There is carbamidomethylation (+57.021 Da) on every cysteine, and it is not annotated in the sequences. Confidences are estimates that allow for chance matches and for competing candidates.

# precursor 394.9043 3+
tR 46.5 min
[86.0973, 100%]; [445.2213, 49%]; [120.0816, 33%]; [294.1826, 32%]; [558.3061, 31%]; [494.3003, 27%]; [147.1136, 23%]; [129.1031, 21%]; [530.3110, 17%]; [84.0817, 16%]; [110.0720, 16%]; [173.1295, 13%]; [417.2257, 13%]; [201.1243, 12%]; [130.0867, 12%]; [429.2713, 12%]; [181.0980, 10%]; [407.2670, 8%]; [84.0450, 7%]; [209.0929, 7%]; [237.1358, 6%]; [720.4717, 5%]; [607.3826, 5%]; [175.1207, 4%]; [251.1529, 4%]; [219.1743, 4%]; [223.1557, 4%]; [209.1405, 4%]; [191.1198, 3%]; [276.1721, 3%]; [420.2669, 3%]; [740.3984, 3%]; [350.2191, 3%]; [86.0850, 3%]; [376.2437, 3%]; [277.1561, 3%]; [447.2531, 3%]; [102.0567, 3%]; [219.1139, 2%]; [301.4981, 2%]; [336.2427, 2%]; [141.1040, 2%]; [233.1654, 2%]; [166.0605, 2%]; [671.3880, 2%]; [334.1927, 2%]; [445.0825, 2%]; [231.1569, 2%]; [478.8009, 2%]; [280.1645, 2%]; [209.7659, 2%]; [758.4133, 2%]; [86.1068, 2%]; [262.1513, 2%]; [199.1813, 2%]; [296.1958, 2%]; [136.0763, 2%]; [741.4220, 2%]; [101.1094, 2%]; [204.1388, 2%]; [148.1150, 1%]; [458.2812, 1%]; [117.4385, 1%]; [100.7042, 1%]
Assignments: y1+ +K = 147.1136, y2+ +F = 294.1826, y3+ +L = 407.2670, y3++ = 204.1388, y4+ +S = 494.3003, y5+ +L = 607.3826, y6+ +L = 720.4717, y7++ +H = 429.2713, y8++ +V = 478.8009, y1-H2O+ = 129.1031, y1-NH3+ = 130.0867, y2-H2O+ = 276.1721, y2-NH3+ = 277.1561, y7-H2O++ = 420.2669, b2-H2O+ = 209.0929, b4-H2O+ = 445.2213, b5-H2O+ = 558.3061, b6-H2O+ = 671.3880, b7-H2O+ = 758.4133, a1+ = 102.0567, int(LS-CO) = 173.1295, int(LS) = 201.1243, int(VH-CO) = 209.1405, int(HL-CO) = 223.1557, int(VH) = 237.1358, int(HL) = 251.1529, int(VHL) = 350.2191, E-H2O immonium = 84.0450, K-NH3 immonium = 84.0817, L/I immonium = 86.0973, K immonium = 101.1094, H immonium = 110.0720, F immonium = 120.0816, y1+ M+1 = 148.1150
Likeliest peptide: EPVHLLSLFK (secure)
PTMs: none | Monoisotopic mass: 1181.6808 Da | Precursor error: +8.6 ppm | Explained intensity: 82% | Backbone bonds with an ion: 8 of 9 | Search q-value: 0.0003 | Neutral mass: 1181.691 Da

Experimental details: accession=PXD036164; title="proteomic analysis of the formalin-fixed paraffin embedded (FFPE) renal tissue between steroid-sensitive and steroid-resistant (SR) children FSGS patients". The sample analysed here came from Homo sapiens. Recorded for this sample: material: kidney biopsy, formalin-fixed paraffin-embedded; clinical group: focal segmental glomerulosclerosis (children). Protein digestion was performed with trypsin. Instrument: Q Exactive HF (fragmentation by HCD).